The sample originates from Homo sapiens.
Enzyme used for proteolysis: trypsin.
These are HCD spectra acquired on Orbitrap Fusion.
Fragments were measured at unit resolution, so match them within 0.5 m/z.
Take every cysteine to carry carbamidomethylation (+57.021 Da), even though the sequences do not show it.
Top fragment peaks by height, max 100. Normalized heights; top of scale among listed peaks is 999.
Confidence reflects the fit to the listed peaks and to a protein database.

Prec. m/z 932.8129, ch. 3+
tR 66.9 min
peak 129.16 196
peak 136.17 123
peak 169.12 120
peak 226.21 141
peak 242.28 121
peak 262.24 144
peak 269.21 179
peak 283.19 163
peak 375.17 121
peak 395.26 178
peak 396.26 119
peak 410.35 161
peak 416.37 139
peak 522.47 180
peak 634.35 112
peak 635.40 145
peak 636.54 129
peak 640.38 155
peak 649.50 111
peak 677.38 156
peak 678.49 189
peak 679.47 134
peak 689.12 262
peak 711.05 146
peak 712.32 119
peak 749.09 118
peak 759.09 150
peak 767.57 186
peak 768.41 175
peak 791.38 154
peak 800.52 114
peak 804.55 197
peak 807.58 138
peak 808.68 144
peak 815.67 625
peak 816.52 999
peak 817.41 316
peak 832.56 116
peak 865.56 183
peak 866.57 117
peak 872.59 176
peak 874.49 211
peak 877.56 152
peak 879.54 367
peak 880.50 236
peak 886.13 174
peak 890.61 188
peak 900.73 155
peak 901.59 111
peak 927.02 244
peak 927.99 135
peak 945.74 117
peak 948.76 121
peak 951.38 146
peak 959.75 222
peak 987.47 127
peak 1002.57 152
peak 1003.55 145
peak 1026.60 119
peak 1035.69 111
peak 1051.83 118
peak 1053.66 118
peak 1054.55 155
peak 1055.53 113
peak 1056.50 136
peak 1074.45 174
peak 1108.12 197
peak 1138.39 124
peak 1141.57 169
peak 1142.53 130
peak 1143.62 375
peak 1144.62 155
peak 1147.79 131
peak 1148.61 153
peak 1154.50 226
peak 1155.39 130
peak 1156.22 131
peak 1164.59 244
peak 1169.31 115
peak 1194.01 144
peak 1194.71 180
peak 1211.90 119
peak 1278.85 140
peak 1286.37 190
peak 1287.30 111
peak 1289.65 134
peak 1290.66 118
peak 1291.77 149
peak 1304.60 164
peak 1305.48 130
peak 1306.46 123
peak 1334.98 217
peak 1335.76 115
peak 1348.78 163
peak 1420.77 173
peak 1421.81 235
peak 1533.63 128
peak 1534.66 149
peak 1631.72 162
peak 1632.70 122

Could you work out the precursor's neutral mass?
The calculation (m/z − 1.00728) × 3 returns 2795.417 Da.

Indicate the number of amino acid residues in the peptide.
A total of 25 residues.

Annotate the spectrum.
ion	m/z
y2 +DK	262.24
y3 +L	375.17
y4 +F	522.47
y5 +L	635.40
y7 +PF	879.54
y8 +F	1026.60
y11 +PCH	1420.77
y11²⁺	711.05
y14²⁺ +HGE	872.59
y18²⁺	1051.83
y19²⁺ +I	1108.12
y20²⁺ +A	1143.62
y21²⁺ +T	1194.01
y23²⁺ +AL	1286.37
y24²⁺ +P	1334.98
b2 +KP	226.21
b4 +AL	410.35
b11	1053.66
b14²⁺ +HGE	689.12
b17²⁺ +PCH	886.13
b18²⁺ +F	959.75
b21²⁺ +PFL	1138.39
b22²⁺ +F	1211.90
y1-H2O	129.16
b7-H2O	677.38
b7-NH3	678.49
a3	269.21
precursor-H2O³⁺	927.02
y7 M+1	880.50

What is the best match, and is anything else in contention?
- KPALTAIEGTAHGEPCHFPFLFLDK	99%

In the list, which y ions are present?
y2, y3, y4, y5, y7, y8, y11, y14, y18, y19, y20, y21, y23 and y24.

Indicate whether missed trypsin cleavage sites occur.
Zero.